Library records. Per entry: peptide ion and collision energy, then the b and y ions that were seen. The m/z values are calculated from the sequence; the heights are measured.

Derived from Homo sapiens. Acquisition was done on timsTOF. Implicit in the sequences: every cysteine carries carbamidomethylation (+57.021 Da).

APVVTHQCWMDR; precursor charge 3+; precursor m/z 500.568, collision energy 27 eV
BEGIN PEAKS
[290.146] 0.23 = y2
[367.234] 0.27 = b4
[421.186] 0.27 = y3
[448.181] 0.48 = y6^2
[516.711] 1.00 = y7^2
[567.234] 0.16 = y8^2
[605.341] 0.29 = b6
[607.266] 0.48 = y4
[616.769] 0.23 = y9^2
[666.303] 0.13 = y10^2
[714.829] 0.41 = y11^2
[767.296] 0.27 = y5
[895.355] 0.46 = y6
[1032.414] 0.16 = y7
[1133.462] 0.14 = y8
END PEAKS

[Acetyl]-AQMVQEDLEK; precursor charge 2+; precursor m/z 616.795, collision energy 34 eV
BEGIN PEAKS
[242.114] 0.24 = b2
[276.155] 0.12 = y2
[373.154] 0.40 = b3
[389.239] 0.43 = y3
[472.222] 0.15 = b4
[504.266] 0.28 = y4
[600.281] 0.18 = b5
[633.309] 0.31 = y5
[761.368] 1.00 = y6
[844.351] 0.05 = b7
[860.436] 0.72 = y7
[991.477] 0.74 = y8
[1119.535] 0.11 = y9
END PEAKS

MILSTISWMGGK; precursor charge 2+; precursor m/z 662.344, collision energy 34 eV
BEGIN PEAKS
[245.132] 0.21 = b2
[261.156] 0.38 = y3
[358.216] 0.44 = b3
[392.196] 0.35 = y4
[445.248] 0.36 = b4
[546.296] 0.29 = b5
[578.276] 0.26 = y5
[659.380] 0.30 = b6
[665.308] 0.30 = y6
[778.392] 0.48 = y7
[879.439] 0.16 = y8
[966.471] 1.00 = y9
[1063.531] 0.18 = b9
[1079.555] 0.54 = y10
[1192.639] 0.32 = y11
END PEAKS

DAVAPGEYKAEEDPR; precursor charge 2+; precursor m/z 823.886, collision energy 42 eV
BEGIN PEAKS
[272.172] 1.00 = y2
[286.140] 0.34 = b3
[357.177] 0.29 = b4
[454.230] 0.48 = b5
[640.294] 0.49 = b7
[645.284] 0.41 = y5
[716.321] 0.58 = y6
[844.416] 0.32 = y7
[1002.489] 0.40 = b10
[1007.479] 0.36 = y8
[1131.532] 0.21 = b11
[1193.543] 0.28 = y10
[1260.574] 0.32 = b12
[1290.596] 0.36 = y11
[1361.633] 0.38 = y12
[1375.601] 0.36 = b13
END PEAKS

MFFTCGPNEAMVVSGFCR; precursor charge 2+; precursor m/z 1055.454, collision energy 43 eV
BEGIN PEAKS
[279.116] 0.32 = b2
[335.150] 0.34 = y2
[426.185] 0.20 = b3
[482.218] 0.35 = y3
[527.232] 0.37 = b4
[539.240] 0.44 = y4
[626.271] 1.00 = y5
[687.263] 0.28 = b5
[725.340] 0.50 = y6
[744.284] 0.09 = b6
[824.408] 0.57 = y7
[841.337] 0.16 = b7
[955.380] 0.21 = b8
[955.449] 0.21 = y8
[1026.486] 0.34 = y9
[1084.423] 0.32 = b9
[1155.460] 0.18 = b10
[1286.500] 0.16 = b11
[1366.624] 0.18 = y12
[1385.569] 0.29 = b12
[1423.646] 0.12 = y13
[1484.637] 0.13 = b13
[1571.669] 0.18 = b14
[1583.676] 0.17 = y14
END PEAKS